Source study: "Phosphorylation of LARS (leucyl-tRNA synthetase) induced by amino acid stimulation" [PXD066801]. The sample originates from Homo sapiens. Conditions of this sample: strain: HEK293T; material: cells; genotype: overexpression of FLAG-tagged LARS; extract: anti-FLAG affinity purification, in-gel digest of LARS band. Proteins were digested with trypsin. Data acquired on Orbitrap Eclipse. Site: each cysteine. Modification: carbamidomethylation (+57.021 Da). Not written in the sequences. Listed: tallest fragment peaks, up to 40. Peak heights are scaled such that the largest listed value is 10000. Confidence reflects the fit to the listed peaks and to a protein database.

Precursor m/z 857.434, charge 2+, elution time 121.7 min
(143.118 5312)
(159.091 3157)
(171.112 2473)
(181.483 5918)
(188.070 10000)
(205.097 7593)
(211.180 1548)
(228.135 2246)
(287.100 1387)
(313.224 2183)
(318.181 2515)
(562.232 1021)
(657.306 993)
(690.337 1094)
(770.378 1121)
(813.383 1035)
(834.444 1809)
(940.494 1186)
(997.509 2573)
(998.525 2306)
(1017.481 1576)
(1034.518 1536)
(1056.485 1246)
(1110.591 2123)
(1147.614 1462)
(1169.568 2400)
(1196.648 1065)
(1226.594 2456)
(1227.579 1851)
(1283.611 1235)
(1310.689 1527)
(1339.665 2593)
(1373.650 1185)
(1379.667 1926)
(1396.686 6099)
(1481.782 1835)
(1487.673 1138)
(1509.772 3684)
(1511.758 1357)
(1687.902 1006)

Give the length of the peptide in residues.
It contains 15 residues.

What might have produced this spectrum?
GIGIENIHYLNDGLW - near certain

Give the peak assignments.
m/z 143.118: a2+
m/z 159.091: Imm-W
m/z 171.112: b2+
m/z 205.097: y1+
m/z 228.135: b3+
m/z 287.100: internal NDG
m/z 318.181: y2+
m/z 690.337: b13-NH3++
m/z 834.444: b8+
m/z 997.509: b9+
m/z 1017.481: y8+
m/z 1110.591: b10+
m/z 1226.594: y10-H2O+
m/z 1227.579: y10-NH3+
m/z 1339.665: b12+
m/z 1373.650: y11+
m/z 1379.667: b13-NH3+
m/z 1396.686: b13+
m/z 1481.782: a14+
m/z 1509.772: b14+

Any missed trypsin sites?
None present.